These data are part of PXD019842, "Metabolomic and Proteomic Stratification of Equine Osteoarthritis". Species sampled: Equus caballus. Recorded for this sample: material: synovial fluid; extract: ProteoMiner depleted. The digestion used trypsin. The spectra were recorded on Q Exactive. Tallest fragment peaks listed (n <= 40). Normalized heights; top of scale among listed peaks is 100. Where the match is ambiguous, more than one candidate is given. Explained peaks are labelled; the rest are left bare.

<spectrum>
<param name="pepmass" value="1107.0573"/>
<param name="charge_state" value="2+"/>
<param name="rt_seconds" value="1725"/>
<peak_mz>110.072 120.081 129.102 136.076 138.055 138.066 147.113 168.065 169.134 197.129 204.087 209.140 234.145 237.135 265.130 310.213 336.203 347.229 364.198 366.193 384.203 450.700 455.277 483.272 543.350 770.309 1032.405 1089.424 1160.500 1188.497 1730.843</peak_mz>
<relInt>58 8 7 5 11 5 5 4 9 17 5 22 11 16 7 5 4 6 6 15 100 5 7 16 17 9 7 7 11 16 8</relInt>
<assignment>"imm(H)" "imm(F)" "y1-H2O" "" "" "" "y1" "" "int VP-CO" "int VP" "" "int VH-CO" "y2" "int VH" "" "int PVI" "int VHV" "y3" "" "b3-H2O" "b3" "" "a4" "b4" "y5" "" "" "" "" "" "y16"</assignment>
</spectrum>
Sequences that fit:
  FVHVPDTFDGHFDGVPVISK (prob. 90%)
Calculated monoisotopic mass: 2212.0953 Da
Error: +2.1 ppm
Explained intensity: 77%
Protein: Inter-alpha-trypsin inhibitor heavy chain 2 (ITIH2, F7DAF6)
Position in protein: 223-242
Species: Equus caballus
Precursor neutral mass: 2212.100 Da
Stretches of unproven order: F1-H3, P5-V15, P16-V17